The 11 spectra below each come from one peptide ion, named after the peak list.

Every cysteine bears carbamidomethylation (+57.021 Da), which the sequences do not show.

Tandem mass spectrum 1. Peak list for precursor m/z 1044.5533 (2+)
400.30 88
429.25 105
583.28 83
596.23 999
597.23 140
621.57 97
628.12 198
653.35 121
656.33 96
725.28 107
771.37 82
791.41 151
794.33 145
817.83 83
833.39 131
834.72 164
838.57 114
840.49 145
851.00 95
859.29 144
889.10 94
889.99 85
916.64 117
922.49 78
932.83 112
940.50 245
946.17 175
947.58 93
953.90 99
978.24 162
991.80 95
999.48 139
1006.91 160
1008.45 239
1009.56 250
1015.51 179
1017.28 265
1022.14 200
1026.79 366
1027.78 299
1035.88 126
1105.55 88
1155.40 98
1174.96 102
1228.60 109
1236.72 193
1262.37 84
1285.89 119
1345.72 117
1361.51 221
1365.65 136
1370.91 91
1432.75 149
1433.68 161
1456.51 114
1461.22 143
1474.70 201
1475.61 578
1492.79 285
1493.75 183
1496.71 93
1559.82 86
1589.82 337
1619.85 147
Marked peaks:
596.23 → y5
1345.72 → y12
1432.75 → y13 +S
429.25 → b4
656.33 → b7 +AGV
1492.79 → b15
1589.82 → b16 +P
725.28 → b8-18
1474.70 → b15-18
1035.88 → p-18^2+
597.23 → y5 isotope
1433.68 → y13 isotope
1493.75 → b15 isotope
Peptide candidates:
1) LDSLAGVSSGYIESLPPNIR | good
Formula: C92H150N24O31
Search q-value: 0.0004

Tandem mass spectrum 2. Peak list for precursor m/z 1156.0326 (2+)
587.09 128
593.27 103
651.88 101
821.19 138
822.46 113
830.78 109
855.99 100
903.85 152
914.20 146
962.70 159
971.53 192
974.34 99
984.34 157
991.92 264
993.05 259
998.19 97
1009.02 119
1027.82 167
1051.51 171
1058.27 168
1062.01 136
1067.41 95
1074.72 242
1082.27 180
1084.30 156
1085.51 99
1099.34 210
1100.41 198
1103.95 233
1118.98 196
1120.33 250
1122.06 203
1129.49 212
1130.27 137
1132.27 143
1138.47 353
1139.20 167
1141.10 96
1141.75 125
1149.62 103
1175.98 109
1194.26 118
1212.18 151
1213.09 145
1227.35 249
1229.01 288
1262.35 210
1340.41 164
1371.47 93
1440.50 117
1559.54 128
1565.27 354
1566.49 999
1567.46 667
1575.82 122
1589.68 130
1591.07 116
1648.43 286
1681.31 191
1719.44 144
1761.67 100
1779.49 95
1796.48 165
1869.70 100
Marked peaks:
593.27 → y5
821.19 → y7 +VE
984.34 → y8 +Y
1099.34 → y9 +D
1227.35 → y10 +Q
1340.41 → y11 +L
971.53 → b9
1084.30 → b10 +L
1589.68 → b14
1067.41 → b10-17
Peptide candidates:
1) VASEEDDPQLQDYVEGEFLK | firm
Formula: C101H151N23O39
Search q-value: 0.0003

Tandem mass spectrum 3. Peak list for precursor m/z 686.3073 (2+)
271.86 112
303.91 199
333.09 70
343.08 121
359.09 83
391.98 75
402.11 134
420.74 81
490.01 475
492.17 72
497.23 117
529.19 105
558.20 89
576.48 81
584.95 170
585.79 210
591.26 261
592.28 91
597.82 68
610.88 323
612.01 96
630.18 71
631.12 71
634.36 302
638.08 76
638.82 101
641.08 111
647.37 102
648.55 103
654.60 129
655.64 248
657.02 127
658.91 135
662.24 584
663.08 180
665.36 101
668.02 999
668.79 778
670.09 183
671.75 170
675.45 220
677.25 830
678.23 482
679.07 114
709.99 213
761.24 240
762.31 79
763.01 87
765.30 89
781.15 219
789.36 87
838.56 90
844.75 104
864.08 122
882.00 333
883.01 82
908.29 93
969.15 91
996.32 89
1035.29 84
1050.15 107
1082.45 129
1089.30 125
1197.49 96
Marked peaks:
303.91 → y2 +ER
490.01 → y4 +SV
591.26 → y5 +T
662.24 → y6 +A
761.24 → y7 +V
908.29 → y8 +M[+15.9949]
1082.45 → y10 +SS
610.88 → b6
709.99 → b7 +V
781.15 → b8 +A
882.00 → b9 +T
969.15 → b10 +S
1197.49 → b12 +VE
271.86 → b3-18
763.01 → b8-18
864.08 → b9-18
1050.15 → b11-18
677.25 → p-18^2+
592.28 → y5 isotope
612.01 → b6 isotope
663.08 → y6 isotope
762.31 → y7 isotope
883.01 → b9 isotope
Peptide candidates:
1) DSSSSM[+15.9949]VATSVER | firm
Formula: C52H90N16O25S
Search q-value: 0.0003

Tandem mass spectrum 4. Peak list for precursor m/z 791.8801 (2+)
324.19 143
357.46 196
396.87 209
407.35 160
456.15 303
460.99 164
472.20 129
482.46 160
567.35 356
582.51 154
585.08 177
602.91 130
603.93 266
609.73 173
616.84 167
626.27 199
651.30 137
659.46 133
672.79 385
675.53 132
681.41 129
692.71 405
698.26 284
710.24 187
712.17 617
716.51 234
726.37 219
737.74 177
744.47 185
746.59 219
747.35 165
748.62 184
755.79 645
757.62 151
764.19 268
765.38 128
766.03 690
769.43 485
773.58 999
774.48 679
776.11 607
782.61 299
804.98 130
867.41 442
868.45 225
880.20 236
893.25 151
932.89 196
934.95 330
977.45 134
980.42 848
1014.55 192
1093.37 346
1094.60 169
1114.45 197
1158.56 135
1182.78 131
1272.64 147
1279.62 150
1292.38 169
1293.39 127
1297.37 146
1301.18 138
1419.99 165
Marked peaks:
407.35 → y3 +IM[+15.9949]K
651.30 → y5 +DE
867.41 → y7 +DT
980.42 → y8 +I
1093.37 → y9 +L
1279.62 → y11 +SV
748.62 → y13^2+ +SE
716.51 → b7
472.20 → b5-18
698.26 → b7-18
1158.56 → b11-18
868.45 → y7 isotope
Peptide candidates:
1) SSESVLIDTDEIM[+15.9949]K | firm
Formula: C65H111N15O28S
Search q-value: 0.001

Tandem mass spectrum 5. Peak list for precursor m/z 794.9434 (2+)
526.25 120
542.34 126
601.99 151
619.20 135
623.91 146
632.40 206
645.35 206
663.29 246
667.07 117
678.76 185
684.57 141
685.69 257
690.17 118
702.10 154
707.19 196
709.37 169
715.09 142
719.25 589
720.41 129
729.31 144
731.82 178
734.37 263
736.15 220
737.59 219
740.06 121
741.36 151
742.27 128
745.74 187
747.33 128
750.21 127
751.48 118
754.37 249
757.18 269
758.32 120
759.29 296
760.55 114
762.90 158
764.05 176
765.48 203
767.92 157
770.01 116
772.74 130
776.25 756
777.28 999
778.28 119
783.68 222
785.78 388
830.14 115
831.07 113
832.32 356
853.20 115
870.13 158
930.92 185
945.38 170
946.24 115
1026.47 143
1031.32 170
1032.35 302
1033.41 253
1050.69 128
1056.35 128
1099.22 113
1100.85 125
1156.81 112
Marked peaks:
632.40 → y6
719.25 → y7 +S
832.32 → y8 +L
945.38 → y9 +L
1032.35 → y10 +S
757.18 → b7
1026.47 → b10-18
785.78 → p-18^2+
720.41 → y7 isotope
758.32 → b7 isotope
946.24 → y9 isotope
1033.41 → y10 isotope
Peptide candidates:
1) LDSLQSLLSSPSLTK | good
Formula: C69H121N17O25
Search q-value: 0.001

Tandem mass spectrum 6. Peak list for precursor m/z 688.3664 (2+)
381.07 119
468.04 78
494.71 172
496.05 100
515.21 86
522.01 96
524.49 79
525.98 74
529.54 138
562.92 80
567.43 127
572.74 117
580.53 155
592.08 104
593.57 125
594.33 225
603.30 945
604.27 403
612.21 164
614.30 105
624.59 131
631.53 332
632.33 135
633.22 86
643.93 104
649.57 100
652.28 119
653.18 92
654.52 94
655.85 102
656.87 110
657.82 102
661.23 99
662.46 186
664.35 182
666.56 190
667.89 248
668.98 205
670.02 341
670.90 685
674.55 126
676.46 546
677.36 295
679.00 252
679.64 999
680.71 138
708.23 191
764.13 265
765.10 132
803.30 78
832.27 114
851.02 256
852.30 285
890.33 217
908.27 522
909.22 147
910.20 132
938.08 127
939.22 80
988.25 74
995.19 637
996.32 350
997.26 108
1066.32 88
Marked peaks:
764.13 → y7
851.02 → y8 +S
908.27 → y9 +G
995.19 → y10 +S
603.30 → y12^2+ +PI
631.53 → y13^2+ +G
381.07 → b4
468.04 → b5 +S
612.21 → b7 +GS
938.08 → b11
1066.32 → b12 +Q
592.08 → y5-18
679.00 → p-18^2+
765.10 → y7 isotope
909.22 → y9 isotope
939.22 → b11 isotope
996.32 → y10 isotope
Peptide candidates:
1) LGPISGSGPTAQYK | firm
Formula: C61H98N16O20
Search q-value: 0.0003

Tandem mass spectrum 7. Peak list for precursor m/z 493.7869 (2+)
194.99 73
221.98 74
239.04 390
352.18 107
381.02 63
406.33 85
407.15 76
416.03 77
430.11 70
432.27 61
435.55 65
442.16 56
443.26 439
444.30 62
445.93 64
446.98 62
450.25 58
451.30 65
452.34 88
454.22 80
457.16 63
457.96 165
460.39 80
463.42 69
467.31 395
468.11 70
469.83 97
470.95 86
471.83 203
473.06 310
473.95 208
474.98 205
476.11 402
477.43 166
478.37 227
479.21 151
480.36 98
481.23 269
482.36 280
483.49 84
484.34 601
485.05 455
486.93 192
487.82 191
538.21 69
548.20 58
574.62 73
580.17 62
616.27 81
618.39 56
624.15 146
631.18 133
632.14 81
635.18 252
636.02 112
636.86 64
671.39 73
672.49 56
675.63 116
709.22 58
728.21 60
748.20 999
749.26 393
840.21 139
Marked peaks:
635.18 → y5
748.20 → y6 +L
443.26 → y7^2+ +H
239.04 → b2 +TH
352.18 → b3 +L
481.23 → b4 +E
580.17 → b5 +V
840.21 → b7 +FL
709.22 → b6-18
484.34 → p-18^2+
636.02 → y5 isotope
749.26 → y6 isotope
Peptide candidates:
1) THLEVFLK | firm
Formula: C47H75N11O12
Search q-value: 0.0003

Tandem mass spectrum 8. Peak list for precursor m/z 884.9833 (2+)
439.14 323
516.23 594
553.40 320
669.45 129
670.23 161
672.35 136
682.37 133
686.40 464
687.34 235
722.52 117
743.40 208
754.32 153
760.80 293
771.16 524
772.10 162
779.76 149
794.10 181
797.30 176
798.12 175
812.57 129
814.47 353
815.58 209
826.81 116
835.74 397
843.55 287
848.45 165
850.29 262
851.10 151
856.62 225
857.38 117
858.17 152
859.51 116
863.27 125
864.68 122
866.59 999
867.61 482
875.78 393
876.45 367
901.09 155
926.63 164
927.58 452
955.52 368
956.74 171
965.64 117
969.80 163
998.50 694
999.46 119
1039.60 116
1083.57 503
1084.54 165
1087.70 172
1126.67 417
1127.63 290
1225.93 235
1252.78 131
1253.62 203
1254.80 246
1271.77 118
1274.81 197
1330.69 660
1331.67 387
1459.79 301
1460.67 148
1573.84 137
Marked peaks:
516.23 → y5
686.40 → y7 +GI
814.47 → y8 +Q
927.58 → y9 +L
998.50 → y10 +A
1126.67 → y11 +Q
1330.69 → y13 +GF
1459.79 → y14 +E
835.74 → y16^2+ +PL
439.14 → b4
955.52 → b9
1083.57 → b10 +Q
1253.62 → b12 +GI
754.32 → b7-17
743.40 → a7
875.78 → p-18^2+
687.34 → y7 isotope
815.58 → y8 isotope
999.46 → y10 isotope
1084.54 → b10 isotope
1127.63 → y11 isotope
1331.67 → y13 isotope
1460.67 → y14 isotope
Peptide candidates:
1) VPLEGFQALQGISGPQK | firm
Formula: C80H129N21O24
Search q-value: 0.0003

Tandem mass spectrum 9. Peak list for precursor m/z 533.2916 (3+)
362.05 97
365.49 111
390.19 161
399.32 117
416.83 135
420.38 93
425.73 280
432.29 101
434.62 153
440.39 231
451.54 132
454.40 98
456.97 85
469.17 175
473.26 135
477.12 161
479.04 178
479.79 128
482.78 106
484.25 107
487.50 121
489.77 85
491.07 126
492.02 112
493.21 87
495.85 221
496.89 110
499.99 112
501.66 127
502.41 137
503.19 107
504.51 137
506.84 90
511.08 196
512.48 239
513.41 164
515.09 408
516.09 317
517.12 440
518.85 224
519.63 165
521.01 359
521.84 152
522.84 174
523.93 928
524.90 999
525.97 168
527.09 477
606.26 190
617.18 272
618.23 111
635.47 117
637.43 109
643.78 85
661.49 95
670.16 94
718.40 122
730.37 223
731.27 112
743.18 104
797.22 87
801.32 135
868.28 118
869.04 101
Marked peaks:
617.18 → y5
730.37 → y6 +I
801.32 → y7 +A
511.08 → b4
797.22 → b7 +NAT
399.32 → b7^2+
868.28 → b8 +A
434.62 → b8^2+
527.09 → p-18^3+
618.23 → y5 isotope
731.27 → y6 isotope
Peptide candidates:
1) YPHINATAIDLIEK | firm
Formula: C73H116N18O22
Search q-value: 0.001

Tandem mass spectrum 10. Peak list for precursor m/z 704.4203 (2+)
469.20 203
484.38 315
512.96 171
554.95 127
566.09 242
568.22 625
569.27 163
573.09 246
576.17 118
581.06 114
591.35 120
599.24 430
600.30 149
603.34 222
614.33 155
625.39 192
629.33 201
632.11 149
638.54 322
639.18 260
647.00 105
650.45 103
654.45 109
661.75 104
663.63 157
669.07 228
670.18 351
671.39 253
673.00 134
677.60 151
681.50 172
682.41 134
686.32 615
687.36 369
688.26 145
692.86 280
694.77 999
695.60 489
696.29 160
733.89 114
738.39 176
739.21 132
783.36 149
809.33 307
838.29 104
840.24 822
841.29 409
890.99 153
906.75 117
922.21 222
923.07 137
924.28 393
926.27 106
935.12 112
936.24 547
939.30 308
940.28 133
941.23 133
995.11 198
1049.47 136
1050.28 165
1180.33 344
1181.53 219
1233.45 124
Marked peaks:
484.38 → y4
599.24 → y5 +D
670.18 → y6 +A
783.36 → y7 +L
840.24 → y8 +G
939.30 → y9 +V
1180.33 → y11 +QL
469.20 → b4
568.22 → b5 +V
738.39 → b7 +GL
809.33 → b8 +A
924.28 → b9 +D
1233.45 → b12 +PLV
569.27 → b5 isotope
600.30 → y5 isotope
841.29 → y8 isotope
940.28 → y9 isotope
1181.53 → y11 isotope
Peptide candidates:
1) VQQLVGLADPLVR | firm
Formula: C63H110N18O18
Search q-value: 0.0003

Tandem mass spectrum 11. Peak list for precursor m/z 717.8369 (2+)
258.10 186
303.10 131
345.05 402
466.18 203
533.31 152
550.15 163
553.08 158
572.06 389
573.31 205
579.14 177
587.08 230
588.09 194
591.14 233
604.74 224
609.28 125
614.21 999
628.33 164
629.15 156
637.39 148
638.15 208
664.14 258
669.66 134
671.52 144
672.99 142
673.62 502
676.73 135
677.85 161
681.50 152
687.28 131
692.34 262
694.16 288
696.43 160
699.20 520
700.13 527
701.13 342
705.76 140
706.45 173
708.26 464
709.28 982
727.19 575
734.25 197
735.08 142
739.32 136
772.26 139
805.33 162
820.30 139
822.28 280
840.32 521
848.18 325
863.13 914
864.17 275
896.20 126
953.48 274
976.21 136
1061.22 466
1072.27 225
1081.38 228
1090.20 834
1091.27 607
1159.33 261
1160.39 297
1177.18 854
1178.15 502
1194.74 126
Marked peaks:
345.05 → y4
587.08 → y6 +EL
734.25 → y7 +M[+15.9949]
863.13 → y8 +E
976.21 → y9 +I
572.06 → b5
848.18 → b7 +EM[+15.9949]
1090.20 → b9 +EL
1177.18 → b10 +S
1072.27 → b9-18
1159.33 → b10-18
864.17 → y8 isotope
1091.27 → b9 isotope
1178.15 → b10 isotope
Peptide candidates:
1) SLEEIEM[+15.9949]ELSPAA | firm
Formula: C60H99N13O25S
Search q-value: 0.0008

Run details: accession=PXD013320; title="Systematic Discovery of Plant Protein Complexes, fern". The sample originates from Ceratopteris richardii. The protein sample was treated with trypsin for digestion. The instrument in this experiment was Orbitrap Fusion. Fragment m/z values are accurate only to about 0.5.